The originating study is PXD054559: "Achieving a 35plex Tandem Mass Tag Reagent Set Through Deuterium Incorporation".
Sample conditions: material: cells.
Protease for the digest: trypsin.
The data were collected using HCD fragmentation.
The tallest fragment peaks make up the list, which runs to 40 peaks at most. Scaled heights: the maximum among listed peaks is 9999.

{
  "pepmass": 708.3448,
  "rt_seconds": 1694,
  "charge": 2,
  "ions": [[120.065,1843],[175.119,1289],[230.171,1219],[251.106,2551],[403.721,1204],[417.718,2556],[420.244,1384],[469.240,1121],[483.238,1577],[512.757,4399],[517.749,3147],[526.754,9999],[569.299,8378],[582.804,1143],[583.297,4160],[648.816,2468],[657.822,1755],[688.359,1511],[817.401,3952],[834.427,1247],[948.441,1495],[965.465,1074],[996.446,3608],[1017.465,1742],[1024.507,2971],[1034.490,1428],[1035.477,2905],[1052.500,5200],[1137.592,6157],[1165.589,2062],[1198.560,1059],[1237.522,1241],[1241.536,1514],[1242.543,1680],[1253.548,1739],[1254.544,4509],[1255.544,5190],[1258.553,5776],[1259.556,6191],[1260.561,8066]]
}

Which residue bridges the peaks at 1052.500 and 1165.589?
Difference 113.089, in line with leucine or isoleucine (L/I) (residue mass 113.084).

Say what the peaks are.
120.065 → y1+
251.106 → y2+
417.718 → b4++
420.244 → b1+
483.238 → b5++
517.749 → b6-H2O++
526.754 → b6++
583.297 → b7++
648.816 → b8++
688.359 → b3-NH3+
817.401 → b4-NH3+
834.427 → b4+
948.441 → b5-NH3+
965.465 → b5+
996.446 → y8+
1024.507 → a6+
1034.490 → b6-H2O+
1035.477 → b6-NH3+
1052.500 → b6+
1137.592 → a7+
1165.589 → b7+

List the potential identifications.
[TMTpro]-DREEMSIMT
Chance of being right: 99%

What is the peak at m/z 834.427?
At m/z 834.427: b4+, corresponding to the first 4 residues (DREE), charge 1+.

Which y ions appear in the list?
y1, y2 and y8.

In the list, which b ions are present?
b1, b4, b5, b6, b7 and b8.